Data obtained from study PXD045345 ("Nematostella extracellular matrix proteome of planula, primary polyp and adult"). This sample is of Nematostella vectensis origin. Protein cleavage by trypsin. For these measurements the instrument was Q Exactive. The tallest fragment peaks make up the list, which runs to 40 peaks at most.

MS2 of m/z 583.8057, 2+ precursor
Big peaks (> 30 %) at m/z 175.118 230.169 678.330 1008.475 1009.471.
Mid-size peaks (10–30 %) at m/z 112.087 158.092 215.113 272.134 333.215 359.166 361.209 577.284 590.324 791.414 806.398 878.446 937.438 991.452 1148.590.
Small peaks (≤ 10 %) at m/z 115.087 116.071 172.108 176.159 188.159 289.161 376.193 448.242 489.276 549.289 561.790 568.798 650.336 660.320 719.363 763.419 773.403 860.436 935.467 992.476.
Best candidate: (tmt)-MSETLSGGR
P(correct): 0.99
Modifications: a TMT 6/10/11-plex tag on the N-terminus
Molecular formula: C44[13C]4H84N13[15N]O17S
Calculated mass: 1165.5964 Da
Precursor mass error: +0.4 ppm
Bond coverage: 8 of 8
Precursor neutral mass: 1165.597 Da
Identified fragments:
112.09	imm R-NH3
158.09	y1-NH3
175.12	y1
215.11	y2-NH3
230.17	tag ion
272.13	y3-NH3
289.16	y3
333.22	a1
359.17	y4-NH3
361.21	b1
376.19	y4
448.24	b2
489.28	y5
549.29	a3
577.28	b3
590.32	y6
650.34	a4
660.32	b4-H2O
678.33	b4
719.36	y7
763.42	a5
773.40	b5-H2O
791.41	b5
806.40	y8
860.44	b6-H2O
878.45	b6
935.47	b7